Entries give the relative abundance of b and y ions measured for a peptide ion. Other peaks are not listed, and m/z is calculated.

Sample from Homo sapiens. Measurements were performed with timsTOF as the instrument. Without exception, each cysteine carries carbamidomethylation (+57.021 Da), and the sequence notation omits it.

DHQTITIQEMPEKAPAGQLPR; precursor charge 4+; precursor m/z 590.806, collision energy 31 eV
253.093   0.45 [b2]
348.669   0.34 [b6++]
369.716   0.65 [y7++]
381.152   0.35 [b3]
385.256   0.34 [y3]
405.211   0.59 [b7++]
469.283   0.63 [y9++]
482.199   0.44 [b4]
513.314   0.41 [y4]
533.762   0.33 [b9++]
570.336   0.66 [y5]
582.330   1.00 [y11++]
595.283   0.36 [b5]
641.373   0.49 [y6]
647.850   0.96 [y12++]
696.331   0.39 [b6]
738.426   0.47 [y7]
776.401   0.37 [y14++]
809.415   0.46 [b7]
809.463   0.22 [y8]
811.896   0.39 [b14++]
832.943   0.43 [y15++]
937.474   0.33 [b8]
937.558   0.24 [y9]
1066.516   0.28 [b9]
1066.600   0.34 [y10]
1163.653   0.33 [y11]
1423.736   0.21 [y13]

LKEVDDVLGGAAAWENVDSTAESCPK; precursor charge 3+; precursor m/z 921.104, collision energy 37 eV
404.196   0.93 [y3]
491.228   0.76 [y4]
585.324   0.32 [b5]
620.271   0.81 [y5]
691.308   0.51 [y6]
700.351   1.00 [b6]
713.372   0.60 [b14++]
761.828   0.39 [y13++]
777.894   0.59 [b15++]
792.356   0.44 [y7]
799.420   0.93 [b7]
834.915   0.27 [b16++]
879.388   0.30 [y8]
884.449   0.68 [b17++]
912.504   0.30 [b8]
925.405   0.69 [y18++]
941.963   0.63 [b18++]
969.525   0.57 [b9]
981.947   0.59 [y19++]
994.415   0.69 [y9]
1093.483   0.79 [y10]
1136.042   0.46 [b22++]
1207.526   0.36 [y11]
1239.658   0.33 [b13]
1336.568   0.94 [y12]
1522.648   0.13 [y13]
1593.685   0.57 [y14]

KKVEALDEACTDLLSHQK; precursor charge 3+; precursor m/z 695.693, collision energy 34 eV
356.266   0.66 [b3]
412.230   0.63 [y3]
485.308   0.57 [b4]
499.262   0.71 [y4]
551.271   0.72 [y9++]
556.345   0.38 [b5]
572.787   0.56 [b10++]
612.346   0.23 [y5]
669.429   0.33 [b6]
680.824   0.67 [b12++]
708.825   1.00 [y12++]
725.430   0.54 [y6]
737.366   0.71 [b13++]
784.456   0.16 [b7]
800.885   0.57 [y14++]
840.457   0.23 [y7]
865.407   0.28 [y15++]
913.499   0.37 [b8]
914.941   0.71 [y16++]
941.505   0.59 [y8]
969.983   0.68 [b17++]
984.536   0.27 [b9]
1101.536   0.33 [y9]
1172.573   0.35 [y10]

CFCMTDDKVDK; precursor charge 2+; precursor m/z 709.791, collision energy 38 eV
262.140   0.95 [y2]
308.106   0.68 [b2]
468.137   0.14 [b3]
604.330   0.91 [y5]
700.225   0.91 [b5]
719.357   0.73 [y6]
820.405   1.00 [y7]
951.445   0.67 [y8]
1058.374   0.52 [b8]
1111.476   0.90 [y9]
1258.544   0.87 [y10]

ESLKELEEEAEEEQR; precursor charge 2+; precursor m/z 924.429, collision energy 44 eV
303.178   0.61 [y2]
458.261   0.92 [b4]
561.263   0.45 [y4]
587.304   1.00 [b5]
690.305   0.50 [y5]
700.388   0.57 [b6]
761.342   0.29 [y6]
829.430   0.56 [b7]
890.385   0.56 [y7]
958.473   0.51 [b8]
1019.428   0.85 [y8]
1087.515   0.60 [b9]
1148.470   0.50 [y9]
1261.554   0.35 [y10]
1390.597   0.31 [y11]

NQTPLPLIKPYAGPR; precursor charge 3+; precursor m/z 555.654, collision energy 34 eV
400.230   0.41 [y4]
507.808   0.28 [y9++]
556.335   1.00 [y10++]
563.294   0.15 [y5]
612.877   0.05 [y11++]
660.346   0.17 [y6]
711.927   0.64 [y13++]
788.441   0.42 [y7]
901.525   0.21 [y8]
1014.609   0.21 [y9]
1111.662   0.35 [y10]

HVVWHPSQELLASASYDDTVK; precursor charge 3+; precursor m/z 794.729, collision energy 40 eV
347.229   0.21 [y3]
422.217   0.27 [b7++]
462.256   0.18 [y4]
486.246   0.48 [b8++]
522.282   0.27 [b4]
550.767   1.00 [b9++]
577.283   0.22 [y5]
607.309   0.50 [b10++]
641.830   0.37 [y12++]
659.341   0.18 [b5]
663.851   0.63 [b11++]
699.370   0.26 [b12++]
740.346   0.25 [y6]
827.378   0.21 [y7]
843.426   0.20 [b7]
862.423   0.26 [y16++]
898.415   0.24 [y8]
930.952   0.18 [y17++]
985.447   0.62 [y9]
1018.479   0.22 [b18++]
1056.484   0.19 [y10]
1073.526   0.59 [y19++]
1100.527   0.10 [b9]
1169.568   0.08 [y11]
1213.611   0.15 [b10]
1411.695   0.04 [y13]